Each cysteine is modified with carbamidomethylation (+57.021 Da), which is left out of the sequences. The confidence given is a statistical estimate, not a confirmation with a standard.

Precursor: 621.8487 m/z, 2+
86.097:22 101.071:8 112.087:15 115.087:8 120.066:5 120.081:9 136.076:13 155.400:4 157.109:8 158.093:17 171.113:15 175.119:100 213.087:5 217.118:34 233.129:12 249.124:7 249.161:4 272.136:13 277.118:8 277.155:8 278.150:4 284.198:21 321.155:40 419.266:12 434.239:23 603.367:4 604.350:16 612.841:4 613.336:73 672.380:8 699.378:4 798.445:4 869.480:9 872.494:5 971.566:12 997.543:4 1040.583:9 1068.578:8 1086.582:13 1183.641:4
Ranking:
  RDVSIQVAQAR - 0.99
Chemical formula: C51H91N19O17; Calculated monoisotopic mass: 1241.6840 Da; Error: -1.0 ppm; Matched intensity: 61%; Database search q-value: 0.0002; Taxon: Myxococcus xanthus; Order taken from the database: S4-I5
Identified fragments:
175.119: y1+
672.380: y6+
872.494: y8+
971.566: y9+
1086.582: y10+
272.136: b2+
699.378: b6+
798.445: b7+
869.480: b8+
997.543: b9+
1068.578: b10+
157.109: y1-H2O+
158.093: y1-NH3+
277.155: b5-H2O++
1040.583: a10+
612.841: prec-H2O++
613.336: prec-NH3++
171.113: VA internal
86.097: imm. L/I
101.071: imm. Q
112.087: imm. R-NH3

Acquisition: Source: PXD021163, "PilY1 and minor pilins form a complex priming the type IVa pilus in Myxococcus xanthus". The analysed material came from Myxococcus xanthus DK 1622. Conditions of this sample: strain: DK1622 derivative. The enzyme used for digestion was trypsin. The experiment used Q Exactive as its mass spectrometer.